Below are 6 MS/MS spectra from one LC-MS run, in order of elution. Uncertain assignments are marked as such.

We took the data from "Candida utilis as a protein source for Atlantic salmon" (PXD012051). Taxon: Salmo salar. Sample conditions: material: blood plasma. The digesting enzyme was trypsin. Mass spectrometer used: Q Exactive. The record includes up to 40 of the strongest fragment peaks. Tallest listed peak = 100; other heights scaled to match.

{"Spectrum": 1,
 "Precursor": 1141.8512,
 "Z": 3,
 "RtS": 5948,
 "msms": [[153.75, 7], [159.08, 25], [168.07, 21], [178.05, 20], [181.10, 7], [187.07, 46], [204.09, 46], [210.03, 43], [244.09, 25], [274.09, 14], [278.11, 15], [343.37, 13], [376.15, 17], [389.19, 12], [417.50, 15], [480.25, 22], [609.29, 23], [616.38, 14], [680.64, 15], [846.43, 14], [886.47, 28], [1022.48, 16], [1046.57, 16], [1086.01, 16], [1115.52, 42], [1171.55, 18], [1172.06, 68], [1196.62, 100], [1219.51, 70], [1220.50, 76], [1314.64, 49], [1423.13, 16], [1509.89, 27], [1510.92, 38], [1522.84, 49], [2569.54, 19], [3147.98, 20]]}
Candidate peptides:
1. DAGESGYDN[Deamidated]GIIWATWHSRWYSMKETTMK selected as M+2, probability 40%
2. DAGESGYDNGIIWATWHSRWYSMKETTMK selected as M+3, probability 20%
The 1 Da shift has two readings: isotope or deamidation.
Fragment annotation (top candidate): a2 159.08; b2 187.07; b3 244.09; y4 480.25; y5 609.29

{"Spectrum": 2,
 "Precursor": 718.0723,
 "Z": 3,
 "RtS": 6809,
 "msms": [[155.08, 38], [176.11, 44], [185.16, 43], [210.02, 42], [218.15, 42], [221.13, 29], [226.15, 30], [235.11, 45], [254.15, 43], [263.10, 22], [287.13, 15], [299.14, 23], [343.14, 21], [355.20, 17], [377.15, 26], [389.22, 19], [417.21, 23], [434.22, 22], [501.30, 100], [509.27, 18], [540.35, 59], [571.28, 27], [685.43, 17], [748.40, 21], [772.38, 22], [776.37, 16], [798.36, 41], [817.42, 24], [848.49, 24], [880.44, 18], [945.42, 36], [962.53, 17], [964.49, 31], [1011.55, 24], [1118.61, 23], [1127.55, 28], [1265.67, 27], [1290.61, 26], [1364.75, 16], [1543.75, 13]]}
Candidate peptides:
1. GTGQGVLLVTTLYYAIPKEK selected as M+1, probability 60%
Fragment annotation: y4 501.30; y6 685.43; y7 848.49; y8 1011.55

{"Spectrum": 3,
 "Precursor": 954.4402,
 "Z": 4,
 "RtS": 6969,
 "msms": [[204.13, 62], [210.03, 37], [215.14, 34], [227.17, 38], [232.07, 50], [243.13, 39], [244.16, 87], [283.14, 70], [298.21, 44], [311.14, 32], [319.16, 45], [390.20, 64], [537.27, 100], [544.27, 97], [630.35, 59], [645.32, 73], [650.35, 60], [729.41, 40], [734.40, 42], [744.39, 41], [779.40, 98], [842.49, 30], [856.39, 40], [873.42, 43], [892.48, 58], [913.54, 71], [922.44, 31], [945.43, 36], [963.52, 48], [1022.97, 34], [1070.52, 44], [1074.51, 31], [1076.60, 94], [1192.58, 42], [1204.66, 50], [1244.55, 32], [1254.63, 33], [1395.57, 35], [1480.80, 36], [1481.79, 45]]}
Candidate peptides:
1. C[Carbamidomethyl]APPGHTLALTLTHLDMEDSDGC[Carbamidomethyl]ENDALEIFADGK selected as M+1, probability 90%
Modified residues: carbamidomethylation on C1 and carbamidomethylation on C23
Source protein: Mannan-binding lectin serine protease 2 (LOC106597909, A0A1S3QWE3)
Location: 43-77
Order not shown by the fragments: C1-A2, P3-E24, N25-D26, G34-K35
Fragment annotation: y2 204.13; b2 232.07; internal LAL 298.21; y3 319.16; y4 390.20; y5 537.27; y6 650.35; y7 779.40; y8 892.48; y9 963.52; y11 1192.58

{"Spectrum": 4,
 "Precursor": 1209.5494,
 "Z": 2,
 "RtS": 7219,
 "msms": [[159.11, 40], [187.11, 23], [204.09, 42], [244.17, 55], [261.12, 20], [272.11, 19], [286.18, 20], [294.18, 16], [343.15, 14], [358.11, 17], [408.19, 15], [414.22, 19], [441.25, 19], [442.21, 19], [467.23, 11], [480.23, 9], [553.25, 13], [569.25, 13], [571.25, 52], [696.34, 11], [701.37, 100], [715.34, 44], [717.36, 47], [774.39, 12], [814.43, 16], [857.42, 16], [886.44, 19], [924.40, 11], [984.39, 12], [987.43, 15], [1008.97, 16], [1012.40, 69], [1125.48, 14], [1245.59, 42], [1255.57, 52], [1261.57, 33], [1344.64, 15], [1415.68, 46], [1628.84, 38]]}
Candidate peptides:
1. C[Pyro-carbamidomethyl]KGLEM[Oxidation]DAVAVTEEGQPYFFK, probability 70%
Fragment annotation: b2 272.11; y2 294.18; internal PYF 408.19; a4 414.22; y3 441.25; b4 442.21; b5-H2O 553.25; b5 571.25; y5 701.37; y7 886.44; y11 1344.64; y12 1415.68

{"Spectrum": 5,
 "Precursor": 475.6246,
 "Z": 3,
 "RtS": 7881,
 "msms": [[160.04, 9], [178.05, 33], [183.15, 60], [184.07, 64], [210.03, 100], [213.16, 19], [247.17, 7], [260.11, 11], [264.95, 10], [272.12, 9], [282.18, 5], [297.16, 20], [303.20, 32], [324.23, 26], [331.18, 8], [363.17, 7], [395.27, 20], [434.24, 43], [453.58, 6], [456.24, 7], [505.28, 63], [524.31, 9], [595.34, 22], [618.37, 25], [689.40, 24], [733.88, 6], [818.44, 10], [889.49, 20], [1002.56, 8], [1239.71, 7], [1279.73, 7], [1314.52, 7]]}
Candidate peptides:
1. LVPLIAEALAMGVK, probability 99%
Modified residues: none
Precursor mass error: +3.3 ppm
Order not shown by the fragments: L1-V2, P3-L4, G12-K14
Fragment annotation: b2 213.16; internal AMG 260.11; internal AEA 272.12; y3 303.20; internal PLI 324.23; internal PLIA 395.27; y4 434.24; y5 505.28; internal PLIAE 524.31; internal PLIAEA 595.34; y6 618.37; y7 689.40; y8 818.44; y9 889.49; y10 1002.56

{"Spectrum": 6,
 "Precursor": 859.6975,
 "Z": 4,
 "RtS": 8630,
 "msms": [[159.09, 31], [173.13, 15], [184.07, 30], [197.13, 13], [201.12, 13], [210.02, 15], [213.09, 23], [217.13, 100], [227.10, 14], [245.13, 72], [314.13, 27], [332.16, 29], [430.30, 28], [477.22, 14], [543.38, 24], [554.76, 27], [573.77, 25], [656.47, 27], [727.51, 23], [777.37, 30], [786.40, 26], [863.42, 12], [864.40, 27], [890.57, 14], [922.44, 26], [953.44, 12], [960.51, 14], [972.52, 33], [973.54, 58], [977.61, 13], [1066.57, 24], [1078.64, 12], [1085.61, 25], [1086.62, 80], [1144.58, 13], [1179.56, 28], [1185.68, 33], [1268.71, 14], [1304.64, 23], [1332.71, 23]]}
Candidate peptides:
1. [Delta:H(2)C(2)]-FASPQLDHWPVPGGHQYTLEATSYALLALVK, probability 35%
Fragment annotation: immonium W 159.09; internal PV 197.13; a2 217.13; b2 245.13; b3 332.16; y4 430.30; internal PGGHQ 477.22; y5 543.38; b9++ 554.76; y6 656.47; y7 727.51; internal PQLDHW 777.37; y8 890.57; b8 922.44; y26+++ 960.51; y9 977.61; y20++ 1066.57; b21++ 1179.56; b11 1304.64